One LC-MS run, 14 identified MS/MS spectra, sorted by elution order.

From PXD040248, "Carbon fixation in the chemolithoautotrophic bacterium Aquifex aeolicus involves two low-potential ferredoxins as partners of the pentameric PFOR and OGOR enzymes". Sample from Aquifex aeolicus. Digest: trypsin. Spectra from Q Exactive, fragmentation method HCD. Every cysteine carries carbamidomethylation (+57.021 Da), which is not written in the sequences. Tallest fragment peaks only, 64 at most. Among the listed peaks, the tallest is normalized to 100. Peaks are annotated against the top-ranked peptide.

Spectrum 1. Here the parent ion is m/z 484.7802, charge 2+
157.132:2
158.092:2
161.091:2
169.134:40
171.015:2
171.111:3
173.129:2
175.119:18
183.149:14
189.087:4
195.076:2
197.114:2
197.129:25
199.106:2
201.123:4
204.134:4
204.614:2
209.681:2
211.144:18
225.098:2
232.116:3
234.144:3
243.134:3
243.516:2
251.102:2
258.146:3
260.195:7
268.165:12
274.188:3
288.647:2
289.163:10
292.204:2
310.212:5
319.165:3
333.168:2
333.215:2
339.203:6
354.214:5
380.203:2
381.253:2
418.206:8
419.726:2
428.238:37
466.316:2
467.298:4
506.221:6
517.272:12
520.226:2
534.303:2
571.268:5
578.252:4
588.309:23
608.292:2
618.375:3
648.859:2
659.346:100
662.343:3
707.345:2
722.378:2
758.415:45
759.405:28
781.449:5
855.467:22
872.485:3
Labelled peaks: 175.119 [y1] | 289.163 [y2] | 418.206 [y3] | 517.272 [y4] | 588.309 [y5] | 659.346 [y6] | 758.415 [y7] | 855.467 [y8] | 428.238 [y8^2+] | 211.144 [b2] | 310.212 [b3] | 381.253 [b4] | 158.092 [y1-NH3] | 419.726 [y8-NH3^2+] | 292.204 [b3-H2O] | 183.149 [a2] | 169.134 [PV-CO internal] | 171.111 [VA internal] | 197.129 [PV internal] | 268.165 [PVA internal] | 339.203 [PVAA internal]
Suggested sequence: IPVAAVENR
Confidence: 99%
Calculated monoisotopic mass: 967.5451 Da | Intensity explained: 74% | Order taken from the database: none

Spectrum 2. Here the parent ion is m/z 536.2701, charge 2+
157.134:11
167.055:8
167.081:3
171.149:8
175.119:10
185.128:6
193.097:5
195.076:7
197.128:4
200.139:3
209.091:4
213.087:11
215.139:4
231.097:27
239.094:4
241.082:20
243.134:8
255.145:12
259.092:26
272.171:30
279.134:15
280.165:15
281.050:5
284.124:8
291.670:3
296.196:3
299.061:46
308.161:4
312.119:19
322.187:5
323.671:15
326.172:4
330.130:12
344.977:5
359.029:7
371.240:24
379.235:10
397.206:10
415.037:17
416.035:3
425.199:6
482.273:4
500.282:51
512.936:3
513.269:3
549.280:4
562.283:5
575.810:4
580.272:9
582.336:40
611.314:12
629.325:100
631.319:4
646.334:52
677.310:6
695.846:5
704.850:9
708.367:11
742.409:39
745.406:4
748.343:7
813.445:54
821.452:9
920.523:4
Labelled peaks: 562.283 [y6] | 677.310 [y7] | 748.343 [y8] | 197.128 [a2] | 296.196 [a3]
Suggested sequence: [Gln->pyro-Glu]-QIVADGEGATK
Confidence: 90%
Calculated monoisotopic mass: 1070.5244 Da | Intensity explained: 3% | Order taken from the database: Q1-V3, G6-K11

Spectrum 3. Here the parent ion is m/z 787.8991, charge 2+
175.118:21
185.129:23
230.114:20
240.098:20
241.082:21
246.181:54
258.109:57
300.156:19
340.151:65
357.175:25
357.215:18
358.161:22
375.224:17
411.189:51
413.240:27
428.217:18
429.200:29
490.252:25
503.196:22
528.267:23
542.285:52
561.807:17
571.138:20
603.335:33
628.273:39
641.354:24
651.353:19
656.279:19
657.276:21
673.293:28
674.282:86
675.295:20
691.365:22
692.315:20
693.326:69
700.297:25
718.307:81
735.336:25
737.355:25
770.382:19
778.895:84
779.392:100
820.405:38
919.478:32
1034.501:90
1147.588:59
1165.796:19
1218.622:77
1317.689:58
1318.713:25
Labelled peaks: 691.365 [y6] | 820.405 [y7] | 919.478 [y8] | 1034.501 [y9] | 1147.588 [y10] | 1218.622 [y11] | 1317.689 [y12] | 258.109 [b2] | 357.175 [b3] | 428.217 [b4] | 240.098 [b2-H2O] | 241.082 [b2-NH3] | 340.151 [b3-NH3] | 411.189 [b4-NH3] | 230.114 [a2] | 778.895 [prec-H2O^2+] | 779.392 [prec-NH3^2+] | 185.129 [AL internal] | 300.156 [EVA internal] | 413.240 [EVAL internal]
Suggested sequence: QEVALDVESEAEKK
Confidence: 99%
Calculated monoisotopic mass: 1573.7835 Da | Intensity explained: 50% | Order taken from the database: Q1-E2, S9-K14

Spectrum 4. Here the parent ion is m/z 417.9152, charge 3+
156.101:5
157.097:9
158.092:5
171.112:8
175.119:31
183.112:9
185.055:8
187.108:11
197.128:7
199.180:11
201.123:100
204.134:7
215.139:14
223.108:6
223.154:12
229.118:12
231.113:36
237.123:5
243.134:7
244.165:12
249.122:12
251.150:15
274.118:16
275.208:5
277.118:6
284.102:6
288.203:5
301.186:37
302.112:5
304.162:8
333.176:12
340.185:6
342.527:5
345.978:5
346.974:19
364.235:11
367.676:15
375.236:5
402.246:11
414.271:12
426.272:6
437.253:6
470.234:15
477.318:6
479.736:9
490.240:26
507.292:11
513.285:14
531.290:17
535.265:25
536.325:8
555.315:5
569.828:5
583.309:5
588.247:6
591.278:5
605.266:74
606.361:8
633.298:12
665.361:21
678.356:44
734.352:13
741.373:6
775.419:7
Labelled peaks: 275.208 [y2] | 775.419 [y6] | 513.285 [y8^2+] | 342.527 [y8^3+] | 569.828 [y9^2+] | 364.235 [b3] | 477.318 [b4] | 606.361 [b5] | 199.180 [a2]
Suggested sequence: LLHIEEELKK
Confidence: 90%
Calculated monoisotopic mass: 1250.7234 Da | Intensity explained: 8% | Order taken from the database: E6-L8
Probable co-eluting peptide: KSPLEEGVLPGK [z=3] - 204.134 [y2] | 301.186 [y3] | 414.271 [y4] | 426.272 [b4] | 555.315 [b5] | 741.373 [b7]

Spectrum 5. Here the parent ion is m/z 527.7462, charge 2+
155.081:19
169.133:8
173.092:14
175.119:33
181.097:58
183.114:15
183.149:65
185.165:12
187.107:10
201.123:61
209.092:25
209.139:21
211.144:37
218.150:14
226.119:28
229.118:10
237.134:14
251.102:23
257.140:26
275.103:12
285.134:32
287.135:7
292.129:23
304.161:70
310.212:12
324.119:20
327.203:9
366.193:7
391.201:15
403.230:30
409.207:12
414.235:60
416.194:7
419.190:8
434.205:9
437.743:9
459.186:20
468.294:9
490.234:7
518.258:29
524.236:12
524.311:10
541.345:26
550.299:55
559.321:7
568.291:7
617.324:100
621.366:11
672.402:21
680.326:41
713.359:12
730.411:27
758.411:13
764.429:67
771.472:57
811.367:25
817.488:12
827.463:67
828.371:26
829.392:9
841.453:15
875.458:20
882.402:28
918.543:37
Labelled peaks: 409.207 [y3] | 524.236 [y4] | 680.326 [y6] | 811.367 [y7] | 882.402 [y8] | 173.092 [b2] | 391.201 [y3-H2O] | 155.081 [b2-H2O] | 226.119 [b3-H2O]
Suggested sequence: ATAMGVDFDK
Confidence: 90%
Calculated monoisotopic mass: 1053.4801 Da | Intensity explained: 12% | Order taken from the database: A1-T2, G5-V6, F8-K10

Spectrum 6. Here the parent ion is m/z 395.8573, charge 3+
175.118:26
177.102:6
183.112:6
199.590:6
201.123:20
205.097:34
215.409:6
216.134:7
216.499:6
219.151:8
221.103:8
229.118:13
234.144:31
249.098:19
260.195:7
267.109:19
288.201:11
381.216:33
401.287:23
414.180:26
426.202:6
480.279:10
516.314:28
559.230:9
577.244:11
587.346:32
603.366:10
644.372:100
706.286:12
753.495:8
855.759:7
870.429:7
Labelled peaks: 234.144 [y2] | 381.216 [y3] | 480.279 [y4] | 267.109 [b2] | 414.180 [b3] | 577.244 [b4] | 706.286 [b5] | 216.134 [y2-H2O] | 249.098 [b2-H2O] | 559.230 [b4-H2O]
Suggested sequence: EHFYEVFSK
Confidence: 99%
Calculated monoisotopic mass: 1184.5502 Da | Intensity explained: 32% | Order taken from the database: E1-H2, S8-K9

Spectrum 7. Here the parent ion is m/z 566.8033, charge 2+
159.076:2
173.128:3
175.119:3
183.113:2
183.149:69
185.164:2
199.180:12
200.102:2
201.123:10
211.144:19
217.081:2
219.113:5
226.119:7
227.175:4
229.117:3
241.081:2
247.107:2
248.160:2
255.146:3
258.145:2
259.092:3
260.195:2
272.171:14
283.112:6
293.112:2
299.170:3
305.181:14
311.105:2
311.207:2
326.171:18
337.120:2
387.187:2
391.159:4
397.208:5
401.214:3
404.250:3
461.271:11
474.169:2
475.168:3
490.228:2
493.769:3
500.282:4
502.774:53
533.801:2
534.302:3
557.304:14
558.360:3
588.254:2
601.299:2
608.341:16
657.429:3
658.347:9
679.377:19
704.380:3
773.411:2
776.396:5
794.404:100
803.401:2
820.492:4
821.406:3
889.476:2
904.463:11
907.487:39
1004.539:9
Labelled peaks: 248.160 [y2] | 305.181 [y3] | 404.250 [y4] | 461.271 [y5] | 608.341 [y6] | 679.377 [y7] | 794.404 [y8] | 907.487 [y9] | 1004.539 [y10] | 502.774 [y10^2+] | 226.119 [b3] | 776.396 [y8-H2O] | 889.476 [y9-H2O] | 493.769 [y10-H2O^2+] | 159.076 [GT internal] | 183.149 [PI-CO internal] | 201.123 [ID-CO internal] | 211.144 [PI internal] | 219.113 [AF internal] | 229.117 [ID internal] | 258.145 [VGT internal] | 326.171 [PID internal] | 391.159 [DAFG internal] | 397.208 [APID internal] | 601.299 [PIDAFG internal]
Suggested sequence: GAPIDAFGVGTK
Confidence: 99%
Calculated monoisotopic mass: 1131.5924 Da | Intensity explained: 74% | Order taken from the database: G1-A2, T11-K12

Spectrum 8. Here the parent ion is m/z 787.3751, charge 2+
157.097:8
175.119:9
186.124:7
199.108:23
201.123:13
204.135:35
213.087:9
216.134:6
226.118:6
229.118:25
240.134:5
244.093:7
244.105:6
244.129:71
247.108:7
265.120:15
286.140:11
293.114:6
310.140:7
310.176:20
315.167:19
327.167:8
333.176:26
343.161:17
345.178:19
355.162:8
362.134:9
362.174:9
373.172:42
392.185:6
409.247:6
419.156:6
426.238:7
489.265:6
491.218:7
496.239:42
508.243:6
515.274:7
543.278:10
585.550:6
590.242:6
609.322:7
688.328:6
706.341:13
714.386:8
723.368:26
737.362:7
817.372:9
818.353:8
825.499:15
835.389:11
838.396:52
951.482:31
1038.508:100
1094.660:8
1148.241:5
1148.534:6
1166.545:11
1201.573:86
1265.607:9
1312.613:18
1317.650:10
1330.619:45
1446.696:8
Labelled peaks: 204.135 [y2] | 333.176 [y3] | 496.239 [y4] | 609.322 [y5] | 723.368 [y6] | 838.396 [y7] | 951.482 [y8] | 1038.508 [y9] | 1201.573 [y10] | 1330.619 [y11] | 244.129 [b3] | 373.172 [b4] | 186.124 [y2-H2O] | 315.167 [y3-H2O] | 706.341 [y6-NH3] | 1312.613 [y11-H2O] | 226.118 [b3-H2O] | 355.162 [b4-H2O] | 216.134 [a3] | 345.178 [a4] | 157.097 [GV internal] | 201.123 [SL internal] | 229.118 [VE internal] | 265.120 [EY-CO internal] | 286.140 [GVE internal] | 293.114 [EY internal] | 343.161 [LDN internal] | 392.185 [VEY internal]
Suggested sequence: SGVEYSLDNLYEGK
Confidence: 99%
Calculated monoisotopic mass: 1572.7308 Da | Intensity explained: 71% | Order taken from the database: S1-V3, G13-K14

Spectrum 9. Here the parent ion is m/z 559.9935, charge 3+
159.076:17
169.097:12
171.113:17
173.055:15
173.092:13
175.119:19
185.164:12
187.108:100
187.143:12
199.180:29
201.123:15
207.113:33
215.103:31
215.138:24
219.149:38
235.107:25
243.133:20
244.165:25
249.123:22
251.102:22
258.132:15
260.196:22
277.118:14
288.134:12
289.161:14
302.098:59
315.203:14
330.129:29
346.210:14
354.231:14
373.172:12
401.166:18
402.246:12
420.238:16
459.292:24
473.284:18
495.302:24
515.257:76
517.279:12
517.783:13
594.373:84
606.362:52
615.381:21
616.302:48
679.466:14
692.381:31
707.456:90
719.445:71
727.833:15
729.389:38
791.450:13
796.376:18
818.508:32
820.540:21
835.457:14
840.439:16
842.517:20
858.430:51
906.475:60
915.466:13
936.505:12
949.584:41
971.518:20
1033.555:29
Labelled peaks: 175.119 [y1] | 289.161 [y2] | 515.257 [y4] | 258.132 [y4^2+] | 616.302 [y5] | 729.389 [y6] | 858.430 [y7] | 971.518 [y8] | 495.302 [b5] | 594.373 [b6] | 707.456 [b7] | 354.231 [b7^2+] | 820.540 [b8] | 949.584 [b9] | 249.123 [y4-H2O^2+] | 679.466 [a7]
Suggested sequence: RLPGAVLIELTPENR
Confidence: 99%
Calculated monoisotopic mass: 1676.9574 Da | Intensity explained: 34% | Order taken from the database: R1-A5, P12-E13
Probable co-eluting peptide: DVDVFMVAPK [z=2] - 215.103 [b2] | 244.165 [y2] | 315.203 [y3] | 330.129 [b3] | 692.381 [y6] | 791.450 [y7] | 906.475 [y8]

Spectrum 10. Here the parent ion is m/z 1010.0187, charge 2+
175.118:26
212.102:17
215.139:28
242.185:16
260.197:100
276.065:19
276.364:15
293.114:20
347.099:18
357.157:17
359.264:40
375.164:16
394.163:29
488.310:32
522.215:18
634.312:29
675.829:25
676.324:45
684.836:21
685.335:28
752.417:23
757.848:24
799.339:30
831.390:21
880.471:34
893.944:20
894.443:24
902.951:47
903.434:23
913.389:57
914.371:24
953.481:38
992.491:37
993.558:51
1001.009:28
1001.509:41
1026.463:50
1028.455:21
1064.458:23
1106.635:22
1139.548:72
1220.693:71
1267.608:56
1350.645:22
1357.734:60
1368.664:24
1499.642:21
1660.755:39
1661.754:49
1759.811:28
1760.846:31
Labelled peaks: 260.197 [y2] | 359.264 [y3] | 488.310 [y4] | 752.417 [y6] | 880.471 [y7] | 993.558 [y8] | 1106.635 [y9] | 1220.693 [y10] | 1357.734 [y11] | 902.951 [y15^2+] | 953.481 [y16^2+] | 215.139 [b2] | 375.164 [b3] | 799.339 [b7] | 913.389 [b8] | 1026.463 [b9] | 1139.548 [b10] | 1267.608 [b11] | 634.312 [b11^2+] | 1368.664 [b12] | 684.836 [b12^2+] | 1660.755 [b14] | 1759.811 [b15] | 242.185 [y2-H2O] | 893.944 [y15-H2O^2+] | 894.443 [y15-NH3^2+] | 357.157 [b3-H2O] | 1350.645 [b12-H2O] | 675.829 [b12-H2O^2+] | 676.324 [b12-NH3^2+] | 757.848 [b13-NH3^2+] | 1001.009 [prec-H2O^2+] | 1001.509 [prec-NH3^2+] | 276.065 [CD internal] | 293.114 [YE internal] | 347.099 [CDA internal] | 394.163 [TYE internal] | 522.215 [QTYE internal] | 685.335 [b12^2+ M+1] | 1661.754 [b14 M+1]
Suggested sequence: LTCDATHNLLQTYEVLK
Confidence: 99%
Calculated monoisotopic mass: 2018.0143 Da | Intensity explained: 84% | Order taken from the database: D4-T6, L16-K17

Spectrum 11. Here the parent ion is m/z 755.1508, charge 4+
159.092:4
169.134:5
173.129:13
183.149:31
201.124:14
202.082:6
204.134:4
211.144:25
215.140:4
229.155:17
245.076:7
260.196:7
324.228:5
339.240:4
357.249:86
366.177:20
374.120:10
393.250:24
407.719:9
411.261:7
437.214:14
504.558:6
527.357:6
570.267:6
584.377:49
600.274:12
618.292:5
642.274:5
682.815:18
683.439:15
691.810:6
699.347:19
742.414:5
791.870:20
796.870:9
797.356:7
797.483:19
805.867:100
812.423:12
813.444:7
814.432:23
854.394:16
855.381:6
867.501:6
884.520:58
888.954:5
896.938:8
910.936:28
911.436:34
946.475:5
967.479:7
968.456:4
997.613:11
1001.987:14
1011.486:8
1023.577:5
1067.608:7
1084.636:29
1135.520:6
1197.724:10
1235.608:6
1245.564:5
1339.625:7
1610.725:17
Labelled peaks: 260.196 [y2] | 357.249 [y3] | 527.357 [y5] | 584.377 [y6] | 683.439 [y7] | 797.483 [y8] | 884.520 [y9] | 997.613 [y10] | 1084.636 [y11] | 1197.724 [y12] | 366.177 [b3] | 437.214 [b4] | 600.274 [b5] | 699.347 [b6] | 812.423 [b7] | 618.292 [b12^2+] | 682.815 [b13^2+] | 504.558 [b14^3+] | 1610.725 [b15] | 805.867 [b15^2+] | 854.394 [b16^2+] | 910.936 [b17^2+] | 967.479 [b18^2+] | 339.240 [y3-H2O] | 867.501 [y9-NH3] | 1067.608 [y11-NH3] | 796.870 [b15-H2O^2+] | 1001.987 [b19-H2O^2+] | 201.124 [a2] | 183.149 [PL-CO internal] | 202.082 [SN internal] | 211.144 [PL internal] | 245.076 [DE internal] | 324.228 [PLI internal] | 411.261 [PLIS internal] | 911.436 [b17^2+ M+1]
Suggested sequence: DIHAYVIGGHGDEM[Oxidation]VPLISISNVGGIPLK
Confidence: 99%
Calculated monoisotopic mass: 3016.5692 Da | Intensity explained: 76% | Order taken from the database: D1-H3, G8-D12, G25-I26, L28-K29

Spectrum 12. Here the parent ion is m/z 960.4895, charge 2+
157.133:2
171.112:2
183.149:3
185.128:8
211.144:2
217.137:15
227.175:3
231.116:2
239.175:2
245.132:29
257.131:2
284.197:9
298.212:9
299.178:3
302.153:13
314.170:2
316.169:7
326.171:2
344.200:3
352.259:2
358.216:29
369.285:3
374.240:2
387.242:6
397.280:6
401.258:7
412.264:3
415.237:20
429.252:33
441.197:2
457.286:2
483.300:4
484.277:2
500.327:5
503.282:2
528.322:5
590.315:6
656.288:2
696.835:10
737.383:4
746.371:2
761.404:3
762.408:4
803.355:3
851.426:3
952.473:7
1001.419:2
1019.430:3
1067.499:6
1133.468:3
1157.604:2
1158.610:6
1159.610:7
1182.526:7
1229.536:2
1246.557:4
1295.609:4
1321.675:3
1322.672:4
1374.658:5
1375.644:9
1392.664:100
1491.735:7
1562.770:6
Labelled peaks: 374.240 [y3] | 503.282 [y4] | 590.315 [y5] | 737.383 [y6] | 851.426 [y7] | 952.473 [y8] | 1067.499 [y9] | 1182.526 [y10] | 1295.609 [y11] | 1392.664 [y12] | 696.835 [y12^2+] | 1491.735 [y13] | 746.371 [y13^2+] | 1562.770 [y14] | 245.132 [b2] | 358.216 [b3] | 429.252 [b4] | 528.322 [b5] | 1374.658 [y12-H2O] | 1375.644 [y12-NH3] | 217.137 [a2] | 401.258 [a4] | 500.327 [a5] | 171.112 [AV internal] | 183.149 [PL-CO internal] | 211.144 [PL internal] | 227.175 [LI internal] | 284.197 [IAV internal] | 298.212 [LIA internal] | 326.171 [PLD internal] | 397.280 [LIAV internal] | 441.197 [PLDD internal] | 656.288 [PLDDTN internal]
Suggested sequence: MLIAVPLDDTNFSENLK
Confidence: 99%
Calculated monoisotopic mass: 1918.9710 Da | Intensity explained: 73% | Order taken from the database: M1-L2, N15-K17
Probable co-eluting peptide: LAELGIYPAIDPLESTSK [z=2] - 185.128 [b2] | 314.170 [b3] | 484.277 [b5] | 761.404 [y7] | 1157.604 [y11]

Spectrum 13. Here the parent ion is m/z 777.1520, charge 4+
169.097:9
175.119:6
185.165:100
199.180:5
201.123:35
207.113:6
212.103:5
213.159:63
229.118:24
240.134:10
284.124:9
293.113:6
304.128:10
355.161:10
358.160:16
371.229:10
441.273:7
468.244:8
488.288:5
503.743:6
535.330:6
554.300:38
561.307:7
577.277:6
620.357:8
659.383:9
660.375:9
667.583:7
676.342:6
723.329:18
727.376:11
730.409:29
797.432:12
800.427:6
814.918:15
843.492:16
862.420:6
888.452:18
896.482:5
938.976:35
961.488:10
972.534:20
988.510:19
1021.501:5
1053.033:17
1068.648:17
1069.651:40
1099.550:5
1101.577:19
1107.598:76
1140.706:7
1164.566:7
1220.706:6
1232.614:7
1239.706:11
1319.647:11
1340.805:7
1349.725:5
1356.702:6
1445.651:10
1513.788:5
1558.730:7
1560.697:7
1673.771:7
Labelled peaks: 561.307 [y4] | 660.375 [y5] | 797.432 [y6] | 1107.598 [y9] | 554.300 [y9^2+] | 1349.725 [y11] | 1021.501 [y16^2+] | 1099.550 [y18^2+] | 213.159 [b2] | 441.273 [b4] | 185.165 [a2] | 240.134 [PAA internal] | 284.124 [DPA internal] | 355.161 [DPAA internal] | 468.244 [PAAVE internal] | 676.342 [PNVHVE internal]
Suggested sequence: VIIDPAAVEGVHNMFYEIPNVHVEWVK
Confidence: 90%
Calculated monoisotopic mass: 3104.5794 Da | Intensity explained: 39% | Order taken from the database: V1-I2, I3-D4, P5-E9, G10-V11, H12-Y16, E17-I18, P19-V21, E24-K27

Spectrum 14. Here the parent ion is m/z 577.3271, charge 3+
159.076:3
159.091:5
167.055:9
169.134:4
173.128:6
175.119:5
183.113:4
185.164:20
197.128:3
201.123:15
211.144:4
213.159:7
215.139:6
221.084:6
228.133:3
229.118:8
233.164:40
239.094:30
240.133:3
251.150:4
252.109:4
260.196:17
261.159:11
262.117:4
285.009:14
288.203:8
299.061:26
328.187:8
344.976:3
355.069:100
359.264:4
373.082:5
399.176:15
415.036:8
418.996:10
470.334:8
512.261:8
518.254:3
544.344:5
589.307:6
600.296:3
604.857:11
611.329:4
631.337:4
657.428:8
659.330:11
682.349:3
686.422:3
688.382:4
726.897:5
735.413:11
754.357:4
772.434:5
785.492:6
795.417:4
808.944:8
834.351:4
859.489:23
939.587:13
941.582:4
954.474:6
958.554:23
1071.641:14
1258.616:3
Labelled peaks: 260.196 [y2] | 359.264 [y3] | 544.344 [y5] | 657.428 [y6] | 859.489 [y8] | 958.554 [y9] | 1071.641 [y10] | 604.857 [y11^2+] | 735.413 [y13^2+] | 808.944 [y14^2+] | 261.159 [b2] | 659.330 [b5] | 233.164 [a2] | 631.337 [a5] | 399.176 [FNH internal] | 512.261 [FNHL internal]
Suggested sequence: LFFNHLVSDLNAVLK
Confidence: 99%
Calculated monoisotopic mass: 1728.9563 Da | Intensity explained: 33% | Order taken from the database: F3-N4, S8-D9, N11-A12, L14-K15